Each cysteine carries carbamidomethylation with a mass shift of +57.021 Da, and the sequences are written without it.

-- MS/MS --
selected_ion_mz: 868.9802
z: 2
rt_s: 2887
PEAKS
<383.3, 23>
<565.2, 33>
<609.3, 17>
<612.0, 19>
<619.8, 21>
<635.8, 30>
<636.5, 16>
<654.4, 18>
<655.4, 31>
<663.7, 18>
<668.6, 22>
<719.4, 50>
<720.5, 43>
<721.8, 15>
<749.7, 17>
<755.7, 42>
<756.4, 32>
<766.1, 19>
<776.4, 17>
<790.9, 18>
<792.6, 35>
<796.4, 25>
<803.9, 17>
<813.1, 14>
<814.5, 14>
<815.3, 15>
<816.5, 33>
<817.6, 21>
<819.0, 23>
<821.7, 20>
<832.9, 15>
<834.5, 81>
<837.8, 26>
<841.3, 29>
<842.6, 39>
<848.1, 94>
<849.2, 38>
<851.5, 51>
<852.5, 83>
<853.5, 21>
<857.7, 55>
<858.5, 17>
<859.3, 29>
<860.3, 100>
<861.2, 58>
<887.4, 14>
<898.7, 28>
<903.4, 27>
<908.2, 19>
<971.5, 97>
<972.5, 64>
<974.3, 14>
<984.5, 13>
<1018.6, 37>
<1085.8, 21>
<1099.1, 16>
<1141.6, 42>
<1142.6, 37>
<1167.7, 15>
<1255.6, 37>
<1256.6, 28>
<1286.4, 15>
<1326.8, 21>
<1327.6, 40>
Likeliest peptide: ILALANGIHDSNTLER 99%
Intensity explained: 30%
Bond coverage: 6 of 15
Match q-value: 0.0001
Precursor neutral mass: 1735.946 Da
Fragment annotation:
m/z 383.3: a4
m/z 719.4: y6
m/z 834.5: y7
m/z 860.3: parent-H2O(2+)
m/z 971.5: y8
m/z 972.5: y8 iso1
m/z 1018.6: b10
m/z 1141.6: y10
m/z 1142.6: y10 iso1
m/z 1255.6: y11
m/z 1256.6: y11 iso1
m/z 1326.8: y12

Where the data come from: Label-free quantitative proteomics of the free-living diazotroph Azotobacter chroococcum grown under nitrogen-fixing (diazotrophic) and/or phosphorus-mobilizing conditions. Cells were sampled at matched growth and consumption rates to compare proteome changes between conditions. The dataset was later reanalysed to test how statistical methods affect functional enrichment. Conditions of this sample: organism: Azotobacter chroococcum; strain: NCIMB 8003; material: cells. Protein cleavage by trypsin. MS/MS on Orbitrap Fusion, fragmentation by CID. Fragment m/z values are accurate only to about 0.5.